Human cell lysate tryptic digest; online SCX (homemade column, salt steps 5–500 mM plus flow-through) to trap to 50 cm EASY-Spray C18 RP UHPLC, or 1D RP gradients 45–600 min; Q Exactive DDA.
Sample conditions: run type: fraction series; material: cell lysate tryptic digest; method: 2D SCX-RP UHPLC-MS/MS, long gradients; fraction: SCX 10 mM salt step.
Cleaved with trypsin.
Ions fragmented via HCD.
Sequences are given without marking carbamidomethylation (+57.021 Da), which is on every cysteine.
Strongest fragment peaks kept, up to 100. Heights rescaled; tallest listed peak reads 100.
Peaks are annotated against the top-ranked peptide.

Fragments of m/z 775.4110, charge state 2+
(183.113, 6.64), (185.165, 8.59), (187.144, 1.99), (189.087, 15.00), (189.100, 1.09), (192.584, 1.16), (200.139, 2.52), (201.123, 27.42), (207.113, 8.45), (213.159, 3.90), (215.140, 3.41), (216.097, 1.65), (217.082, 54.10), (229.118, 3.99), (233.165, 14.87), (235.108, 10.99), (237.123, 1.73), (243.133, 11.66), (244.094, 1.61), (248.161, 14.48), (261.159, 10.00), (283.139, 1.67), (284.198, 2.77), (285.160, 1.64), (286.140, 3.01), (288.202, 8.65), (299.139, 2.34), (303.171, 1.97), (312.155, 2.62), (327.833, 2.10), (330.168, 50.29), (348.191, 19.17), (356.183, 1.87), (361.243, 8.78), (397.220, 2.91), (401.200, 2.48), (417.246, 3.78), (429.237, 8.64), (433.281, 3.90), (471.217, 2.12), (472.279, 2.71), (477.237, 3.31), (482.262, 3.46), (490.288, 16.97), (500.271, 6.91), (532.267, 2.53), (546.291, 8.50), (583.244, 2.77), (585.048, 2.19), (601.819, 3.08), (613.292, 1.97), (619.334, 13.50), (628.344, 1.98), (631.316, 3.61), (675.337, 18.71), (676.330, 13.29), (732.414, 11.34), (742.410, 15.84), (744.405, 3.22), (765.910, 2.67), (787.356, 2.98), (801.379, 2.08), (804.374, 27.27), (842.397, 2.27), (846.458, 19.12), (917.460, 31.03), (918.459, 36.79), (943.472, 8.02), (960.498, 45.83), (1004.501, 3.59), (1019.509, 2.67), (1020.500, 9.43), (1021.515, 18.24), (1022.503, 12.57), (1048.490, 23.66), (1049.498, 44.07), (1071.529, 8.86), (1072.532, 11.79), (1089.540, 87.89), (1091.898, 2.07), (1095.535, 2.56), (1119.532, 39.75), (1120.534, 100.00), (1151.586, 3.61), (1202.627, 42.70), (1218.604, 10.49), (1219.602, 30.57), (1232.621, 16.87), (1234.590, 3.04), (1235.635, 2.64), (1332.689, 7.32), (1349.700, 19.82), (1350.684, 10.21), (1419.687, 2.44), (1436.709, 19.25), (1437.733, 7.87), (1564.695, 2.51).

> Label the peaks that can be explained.
m/z 248.16: y2 +TK
m/z 361.24: y3 +L
m/z 490.29: y4 +Q(deam)
m/z 619.33: y5 +E
m/z 732.41: y6 +L
m/z 846.46: y7 +N
m/z 960.50: y8 +N
m/z 1089.54: y9 +E
m/z 1202.63: y10 +L
m/z 601.82: y10 2+
m/z 1349.70: y11 +F
m/z 1436.71: y12 +S
m/z 201.12: b2 +IS
m/z 348.19: b3 +F
m/z 472.28: y4-H2O
m/z 943.47: y8-NH3
m/z 1071.53: y9-H2O
m/z 1072.53: y9-NH3
m/z 1419.69: y12-NH3
m/z 183.11: b2-H2O
m/z 801.38: b7-NH3
m/z 471.22: int. LENN
m/z 477.24: int. SFLE

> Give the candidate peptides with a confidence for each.
ISFLENNLEQ(deam)LTK
Conf.: almost certain, 99%
Other contenders: none in contention